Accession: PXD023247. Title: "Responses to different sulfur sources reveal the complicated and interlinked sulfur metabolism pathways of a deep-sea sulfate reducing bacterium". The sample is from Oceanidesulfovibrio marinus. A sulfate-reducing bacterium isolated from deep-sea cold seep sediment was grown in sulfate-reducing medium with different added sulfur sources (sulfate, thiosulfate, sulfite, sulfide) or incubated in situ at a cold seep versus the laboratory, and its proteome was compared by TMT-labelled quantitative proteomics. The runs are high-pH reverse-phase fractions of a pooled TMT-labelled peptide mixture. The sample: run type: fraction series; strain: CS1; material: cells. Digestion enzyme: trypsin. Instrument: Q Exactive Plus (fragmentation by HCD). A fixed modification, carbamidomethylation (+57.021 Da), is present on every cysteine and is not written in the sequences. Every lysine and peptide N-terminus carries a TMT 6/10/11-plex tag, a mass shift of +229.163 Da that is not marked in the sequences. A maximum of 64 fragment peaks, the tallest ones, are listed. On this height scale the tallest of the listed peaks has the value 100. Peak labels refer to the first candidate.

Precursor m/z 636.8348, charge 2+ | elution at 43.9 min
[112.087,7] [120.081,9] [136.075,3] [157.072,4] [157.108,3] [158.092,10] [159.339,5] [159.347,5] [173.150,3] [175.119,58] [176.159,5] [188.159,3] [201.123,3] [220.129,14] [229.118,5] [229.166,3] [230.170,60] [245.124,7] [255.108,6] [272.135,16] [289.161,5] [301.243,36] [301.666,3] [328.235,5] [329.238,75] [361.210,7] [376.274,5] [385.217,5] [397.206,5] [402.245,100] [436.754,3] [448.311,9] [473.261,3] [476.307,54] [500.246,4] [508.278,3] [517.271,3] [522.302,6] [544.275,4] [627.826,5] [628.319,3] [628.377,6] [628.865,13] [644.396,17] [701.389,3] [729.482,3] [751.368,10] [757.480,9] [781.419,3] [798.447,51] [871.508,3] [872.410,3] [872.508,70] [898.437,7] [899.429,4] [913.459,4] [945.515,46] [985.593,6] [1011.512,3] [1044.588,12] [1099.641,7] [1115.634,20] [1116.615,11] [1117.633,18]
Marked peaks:
175.119 y1+ +R
522.302 y4+ +FLS
361.210 b1+ +M
508.278 b2+ +F
751.368 b4+ +NE
898.437 b5+ +F
1011.512 b6+ +L
157.108 y1-H2O+
158.092 y1-NH3+
245.124 y2-NH3+
627.826 prec-H2O++
628.319 prec-NH3++
112.087 R-NH3 immonium
120.081 F immonium
230.170 whole tag
Putative IDs: {"MFNEFLSR": "90%"}
Modifications: only the fixed ones | Chemical formula: C55[13C]4H90N13[15N]O15S | Calculated monoisotopic mass: 1271.6535 Da | Error: +1.2 ppm | Explained intensity: 22% | Bond coverage: 6 of 7 | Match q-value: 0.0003
Probable co-eluting peptide: VFPAIDINR [z=2] - y2+ 289.161, y3+ 402.245, b2+ 476.307, y4+ 517.271, b4+ 644.396, y6+ 701.389, b5+ 757.480, y7+ 798.447, b6+ 872.508, y8+ 945.515, b7+ 985.593